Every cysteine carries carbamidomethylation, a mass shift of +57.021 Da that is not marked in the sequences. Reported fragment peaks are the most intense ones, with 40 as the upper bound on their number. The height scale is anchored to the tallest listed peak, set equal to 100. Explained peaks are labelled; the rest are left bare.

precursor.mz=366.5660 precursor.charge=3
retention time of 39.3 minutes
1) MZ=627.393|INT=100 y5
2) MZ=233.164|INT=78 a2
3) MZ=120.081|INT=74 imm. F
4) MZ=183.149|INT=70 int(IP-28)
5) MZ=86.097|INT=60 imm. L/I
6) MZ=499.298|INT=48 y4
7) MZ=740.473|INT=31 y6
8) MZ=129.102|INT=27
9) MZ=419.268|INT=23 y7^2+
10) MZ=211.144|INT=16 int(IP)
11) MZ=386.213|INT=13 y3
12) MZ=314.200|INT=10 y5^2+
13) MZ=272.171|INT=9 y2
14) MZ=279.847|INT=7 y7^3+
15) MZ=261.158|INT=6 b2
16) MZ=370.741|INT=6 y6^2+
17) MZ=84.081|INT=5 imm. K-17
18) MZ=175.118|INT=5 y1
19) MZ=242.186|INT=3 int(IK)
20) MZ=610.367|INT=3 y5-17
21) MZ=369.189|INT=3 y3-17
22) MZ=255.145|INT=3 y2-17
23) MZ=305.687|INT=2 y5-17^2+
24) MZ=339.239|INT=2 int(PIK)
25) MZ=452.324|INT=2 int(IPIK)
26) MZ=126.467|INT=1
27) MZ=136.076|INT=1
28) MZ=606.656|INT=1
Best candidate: FIPIKINPR
Chance of being right: 99%
Alternative assignments: none close
PTMs: none | Molecular formula: C53H88N14O11 | Precursor error: +0.4 ppm | Explained intensity: 95% | Organism: Sordaria macrospora | Neutral mass: 1096.676 Da

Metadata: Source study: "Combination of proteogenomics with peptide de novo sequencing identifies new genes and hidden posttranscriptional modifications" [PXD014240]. Sample from Sordaria macrospora. Recorded for this sample: strain: R19027 (wild type); genotype: wild type; genome: PRJNA391581; material: mycelium; time: 7 days; medium: BMM liquid medium; method: trypsin digestion, pH 8. Protein digestion was performed with trypsin.